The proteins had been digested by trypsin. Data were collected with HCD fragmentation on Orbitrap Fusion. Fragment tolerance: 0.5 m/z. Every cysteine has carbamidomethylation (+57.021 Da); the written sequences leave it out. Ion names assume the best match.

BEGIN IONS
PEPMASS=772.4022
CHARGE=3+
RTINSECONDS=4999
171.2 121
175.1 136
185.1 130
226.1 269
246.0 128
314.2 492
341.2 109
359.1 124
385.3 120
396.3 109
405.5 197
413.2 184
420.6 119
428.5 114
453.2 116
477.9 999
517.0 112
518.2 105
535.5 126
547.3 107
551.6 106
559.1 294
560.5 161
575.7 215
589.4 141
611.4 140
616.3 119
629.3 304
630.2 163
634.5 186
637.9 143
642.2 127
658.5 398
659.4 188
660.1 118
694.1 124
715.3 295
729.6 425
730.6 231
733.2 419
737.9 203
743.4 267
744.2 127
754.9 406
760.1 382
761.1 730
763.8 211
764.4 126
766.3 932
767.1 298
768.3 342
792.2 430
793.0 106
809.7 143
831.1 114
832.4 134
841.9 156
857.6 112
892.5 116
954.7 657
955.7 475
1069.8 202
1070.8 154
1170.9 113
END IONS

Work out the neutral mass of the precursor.
Mass (neutral) 2314.185 Da, computed as (m/z − 1.00728) × 3.

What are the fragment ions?
175.1 → y1
477.9 → y9(2+)
535.5 → y10(2+) or a6
634.5 → b7
658.5 → y6
659.4 → y6 13C
729.6 → y7
730.6 → y7 13C
743.4 → y14(2+)
792.2 → y15(2+)
841.9 → y16(2+)
857.6 → y8
954.7 → y9
955.7 → y9 13C
1069.8 → y10
1070.8 → y10 13C
1170.9 → y11

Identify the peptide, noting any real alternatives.
YGSAALAVPTDVTDPQAVEALAR
Confidence in the match: secure
Not ruled out: none close

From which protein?
Short-chain dehydrogenase (BK022_08685, A0A1S1P5N9), residues 53 to 75; number of other genes with the same peptide: 2.

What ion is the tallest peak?
The peak at m/z 477.9 is y9(2+): the last 9 residues (PQAVEALAR), charge 2+.